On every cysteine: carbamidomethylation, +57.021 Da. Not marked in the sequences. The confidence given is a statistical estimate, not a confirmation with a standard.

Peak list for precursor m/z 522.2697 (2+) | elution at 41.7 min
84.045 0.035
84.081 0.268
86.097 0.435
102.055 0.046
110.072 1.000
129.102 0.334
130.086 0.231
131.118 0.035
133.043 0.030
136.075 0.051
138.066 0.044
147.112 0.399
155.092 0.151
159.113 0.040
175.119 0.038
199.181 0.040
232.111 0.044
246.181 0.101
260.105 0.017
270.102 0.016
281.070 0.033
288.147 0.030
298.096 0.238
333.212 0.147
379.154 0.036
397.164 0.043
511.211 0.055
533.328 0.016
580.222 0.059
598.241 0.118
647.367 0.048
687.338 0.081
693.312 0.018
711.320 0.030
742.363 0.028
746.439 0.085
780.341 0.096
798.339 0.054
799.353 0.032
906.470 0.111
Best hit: HCVNSISVK (confidence 99%)
Modifications: only the fixed ones
Theoretical neutral mass: 1042.5230 Da
Error: +1.8 ppm
Matched peaks: immonium K-NH3 84.081, immonium L/I 86.097, immonium H 110.072, y1-H2O 129.102, y1-NH3 130.086, immonium C(cam) 133.043, y1 147.112, internal CV-CO 232.111, y2 246.181, internal CV 260.105, a2 270.102, b2 298.096, y3 333.212, b3-H2O 379.154, b3 397.164, b4 511.211, y5 533.328, b5 598.241, y6 647.367, b6-H2O 693.312, b6 711.320, y7 746.439, b7-H2O 780.341, y8 906.470

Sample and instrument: The sample was sourced from Glycine max. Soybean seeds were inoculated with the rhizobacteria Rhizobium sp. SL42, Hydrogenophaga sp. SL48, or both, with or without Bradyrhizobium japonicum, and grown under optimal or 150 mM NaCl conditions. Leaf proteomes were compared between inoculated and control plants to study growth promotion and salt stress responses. Proteins were subjected to digestion with trypsin. What were the spectra measured on? Q Exactive HF.